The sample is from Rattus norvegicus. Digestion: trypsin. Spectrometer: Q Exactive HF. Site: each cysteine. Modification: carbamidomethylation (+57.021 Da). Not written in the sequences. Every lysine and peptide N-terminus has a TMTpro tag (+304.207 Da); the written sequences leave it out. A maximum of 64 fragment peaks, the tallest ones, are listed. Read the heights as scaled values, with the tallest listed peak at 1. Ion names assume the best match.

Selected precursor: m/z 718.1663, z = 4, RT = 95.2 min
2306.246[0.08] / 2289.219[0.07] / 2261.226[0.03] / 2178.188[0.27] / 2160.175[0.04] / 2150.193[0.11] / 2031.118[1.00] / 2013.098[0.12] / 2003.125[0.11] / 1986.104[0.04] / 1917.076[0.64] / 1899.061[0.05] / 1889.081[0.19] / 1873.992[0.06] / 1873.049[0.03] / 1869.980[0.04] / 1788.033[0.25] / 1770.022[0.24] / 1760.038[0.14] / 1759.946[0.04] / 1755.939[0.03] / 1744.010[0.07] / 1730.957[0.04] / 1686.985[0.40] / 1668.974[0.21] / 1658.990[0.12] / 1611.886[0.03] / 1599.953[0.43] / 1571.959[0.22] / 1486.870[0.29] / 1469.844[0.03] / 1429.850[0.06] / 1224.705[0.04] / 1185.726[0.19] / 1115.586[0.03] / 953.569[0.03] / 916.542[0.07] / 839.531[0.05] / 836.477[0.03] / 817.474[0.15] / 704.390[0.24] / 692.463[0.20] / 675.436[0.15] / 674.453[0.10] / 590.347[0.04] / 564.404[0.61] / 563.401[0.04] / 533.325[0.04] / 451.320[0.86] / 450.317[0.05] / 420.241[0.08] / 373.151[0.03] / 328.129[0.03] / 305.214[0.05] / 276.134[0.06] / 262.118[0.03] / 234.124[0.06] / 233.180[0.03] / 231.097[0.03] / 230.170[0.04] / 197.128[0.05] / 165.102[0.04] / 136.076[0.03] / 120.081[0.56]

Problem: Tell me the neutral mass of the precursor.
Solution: 2868.636 Da; that is (m/z − 1.00728) times 4.

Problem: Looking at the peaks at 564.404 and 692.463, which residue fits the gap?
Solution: The residue matching the gap of 128.059 is glutamine (Q), residue mass 128.059.

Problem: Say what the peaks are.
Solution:
451.320,y_1
564.404,y_2
692.463,y_3
839.531,y_4
953.569,y_5
420.241,b_1
533.325,b_2
590.347,b_3
704.390,b_4
817.474,b_5
916.542,b_6
1185.726,b_8
1429.850,b_10
1486.870,b_11
1599.953,b_12
1686.985,b_13
1788.033,b_14
1917.076,b_15
2031.118,b_16
2178.188,b_17
2306.246,b_18
674.453,y_3-H2O
675.436,y_3-NH3
1469.844,b_11-NH3
1668.974,b_13-H2O
1770.022,b_14-H2O
1899.061,b_15-H2O
2013.098,b_16-H2O
2160.175,b_17-H2O
2289.219,b_18-NH3
1571.959,a_12
1658.990,a_13
1760.038,a_14
1889.081,a_15
2003.125,a_16
2150.193,a_17
231.097,int TE
234.124,int NF-CO
262.118,int NF
276.134,int FQ
120.081,imm(F)
305.214,cleaved tag

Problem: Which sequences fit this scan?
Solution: DLGNLVLRPFGLSTENFQIK (99%)

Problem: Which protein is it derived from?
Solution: Tetratricopeptide repeat protein 1 (Ttc1, F7ER79), residues 253 to 272.

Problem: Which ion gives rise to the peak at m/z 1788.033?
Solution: m/z 1788.033 is assigned as b_14, that is, the first 14 residues (DLGNLVLRPFGLST), charge 1+.